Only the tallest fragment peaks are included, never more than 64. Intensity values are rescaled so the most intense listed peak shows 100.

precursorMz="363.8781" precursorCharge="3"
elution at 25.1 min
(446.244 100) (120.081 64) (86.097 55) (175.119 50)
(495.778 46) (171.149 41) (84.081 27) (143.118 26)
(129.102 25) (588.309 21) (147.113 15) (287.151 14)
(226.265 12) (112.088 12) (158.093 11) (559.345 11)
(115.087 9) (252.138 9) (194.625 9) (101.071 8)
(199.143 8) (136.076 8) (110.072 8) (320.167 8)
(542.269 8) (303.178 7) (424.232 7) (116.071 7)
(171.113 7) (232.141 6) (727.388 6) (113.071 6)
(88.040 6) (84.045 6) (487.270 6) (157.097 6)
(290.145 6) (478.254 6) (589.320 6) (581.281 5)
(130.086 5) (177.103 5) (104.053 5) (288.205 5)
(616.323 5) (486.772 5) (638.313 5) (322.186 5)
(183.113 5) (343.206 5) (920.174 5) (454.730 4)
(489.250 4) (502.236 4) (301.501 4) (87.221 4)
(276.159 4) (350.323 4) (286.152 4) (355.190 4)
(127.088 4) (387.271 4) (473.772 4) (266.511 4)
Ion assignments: 175.119 = y1+, 588.309 = y6+, 446.244 = y8++, 495.778 = y9++, 199.143 = b2+, 158.093 = y1-NH3+, 727.388 = y7-NH3+, 486.772 = y9-H2O++, 487.270 = y9-NH3++, 171.149 = a2+, 112.088 = imm. R-NH3, 120.081 = imm. F
ID: VVFRGPTGTR
Conf.: confident
Close rivals: none
Modifications: none; Theoretical neutral mass: 1088.6091 Da; Mass error: +3.1 ppm; Matched intensity: 46%; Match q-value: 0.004

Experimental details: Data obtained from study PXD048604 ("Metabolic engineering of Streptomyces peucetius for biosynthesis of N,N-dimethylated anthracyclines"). Organism(s): Streptomyces peucetius subsp. caesius. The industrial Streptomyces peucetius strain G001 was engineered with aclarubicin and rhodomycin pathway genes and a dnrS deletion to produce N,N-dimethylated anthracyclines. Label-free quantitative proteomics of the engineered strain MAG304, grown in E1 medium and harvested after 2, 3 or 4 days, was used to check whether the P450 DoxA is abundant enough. Peptides were generated by digestion with trypsin. Fragmentation: HCD; instrument: Q Exactive HF.